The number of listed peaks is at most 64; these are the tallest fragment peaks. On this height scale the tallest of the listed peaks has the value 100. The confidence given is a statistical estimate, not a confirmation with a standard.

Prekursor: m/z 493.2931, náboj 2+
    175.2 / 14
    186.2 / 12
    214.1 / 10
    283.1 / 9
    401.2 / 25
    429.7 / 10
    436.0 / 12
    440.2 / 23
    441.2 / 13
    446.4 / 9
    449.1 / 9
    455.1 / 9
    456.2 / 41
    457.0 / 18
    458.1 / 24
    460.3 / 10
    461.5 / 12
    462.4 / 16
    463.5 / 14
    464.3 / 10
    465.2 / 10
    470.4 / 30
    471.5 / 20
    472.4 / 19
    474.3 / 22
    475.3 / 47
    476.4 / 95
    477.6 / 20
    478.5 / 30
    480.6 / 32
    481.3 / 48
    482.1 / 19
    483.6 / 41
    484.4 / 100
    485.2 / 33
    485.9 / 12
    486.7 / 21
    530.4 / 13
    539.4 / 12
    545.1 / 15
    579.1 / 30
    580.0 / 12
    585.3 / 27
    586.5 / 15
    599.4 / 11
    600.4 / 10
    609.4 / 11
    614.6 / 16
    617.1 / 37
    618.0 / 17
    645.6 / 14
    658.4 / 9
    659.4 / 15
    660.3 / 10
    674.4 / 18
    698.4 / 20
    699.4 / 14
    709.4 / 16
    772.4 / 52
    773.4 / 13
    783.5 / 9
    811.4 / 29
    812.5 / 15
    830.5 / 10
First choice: (cam)-RLEELLR
Confidence: 80%
Could also be: something else (20%)
Measured neutral mass: 984.572 Da
Peak annotations: {"p-H2O 2+": 484.4, "y6": 772.4, "b3": 456.2, "b6": 811.4, "b4": 585.3, "y3": 401.2, "b5": 698.4, "b6 isotope": 812.5, "y5": 659.4, "y1": 175.2, "y6 isotope": 773.4, "y4": 530.4, "a1": 186.2, "b1": 214.1}

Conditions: Sample species: Rattus norvegicus. Recorded for this sample: strain: A10 (ATCC CRL-1476); material: aortic vascular smooth muscle cells; medium: high glucose DMEM with 10% fetal bovine serum; treatment: rabbit serum control pull-down; extract: immunoprecipitate eluate. Digestion protease: trypsin. Spectra were acquired by CID fragmentation; the instrument was LTQ Orbitrap Elite. MS2 resolution: low (0.5 m/z tolerance).